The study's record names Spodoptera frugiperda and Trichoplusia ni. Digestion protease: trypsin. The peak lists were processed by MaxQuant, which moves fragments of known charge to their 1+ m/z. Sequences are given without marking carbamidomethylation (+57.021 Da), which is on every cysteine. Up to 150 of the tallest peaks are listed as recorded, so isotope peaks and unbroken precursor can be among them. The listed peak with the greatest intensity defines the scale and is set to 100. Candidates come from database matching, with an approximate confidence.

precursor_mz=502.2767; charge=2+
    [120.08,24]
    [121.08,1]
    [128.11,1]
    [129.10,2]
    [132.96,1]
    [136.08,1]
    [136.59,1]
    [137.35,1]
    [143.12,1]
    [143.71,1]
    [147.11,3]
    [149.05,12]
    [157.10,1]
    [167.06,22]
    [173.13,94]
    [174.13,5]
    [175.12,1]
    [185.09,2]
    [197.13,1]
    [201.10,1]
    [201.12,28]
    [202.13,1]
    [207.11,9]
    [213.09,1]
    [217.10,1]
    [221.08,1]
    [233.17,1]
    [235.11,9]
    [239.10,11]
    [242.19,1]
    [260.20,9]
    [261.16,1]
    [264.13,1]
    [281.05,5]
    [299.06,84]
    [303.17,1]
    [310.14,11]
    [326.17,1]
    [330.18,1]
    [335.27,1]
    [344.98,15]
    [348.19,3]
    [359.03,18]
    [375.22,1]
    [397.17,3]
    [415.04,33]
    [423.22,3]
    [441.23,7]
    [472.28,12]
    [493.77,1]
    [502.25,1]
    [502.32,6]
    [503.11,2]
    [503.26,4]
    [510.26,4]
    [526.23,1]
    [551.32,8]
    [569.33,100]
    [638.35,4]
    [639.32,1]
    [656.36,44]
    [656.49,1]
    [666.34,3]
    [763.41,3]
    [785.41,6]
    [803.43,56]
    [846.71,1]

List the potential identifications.
SLFSPPDLK (0.99)

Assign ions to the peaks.
* 120.08 = imm. F
* 121.08 = imm. F iso1
* 129.10 = y1-H2O
* 147.11 = y1
* 157.10 = int(SP-CO)
* 173.13 = a2
* 174.13 = a2 iso1
* 185.09 = int(SP)
* 201.12 = b2
* 202.13 = b2 iso1
* 207.11 = int(FS-CO)
* 213.09 = int(PD)
* 217.10 = int(FS-H2O)
* 235.11 = int(FS)
* 242.19 = y2-H2O
* 260.20 = y2
* 310.14 = int(PPD)
* 326.17 = int(PDL)
* 348.19 = b3
* 375.22 = y3
* 397.17 = int(SPPD)
* 423.22 = int(PPDL)
* 472.28 = y4
* 551.32 = y5-H2O
* 569.33 = y5
* 638.35 = y6-H2O
* 656.36 = y6
* 803.43 = y7

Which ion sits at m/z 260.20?
The peak at m/z 260.20 is y2: the last 2 residues (LK), charge 1+.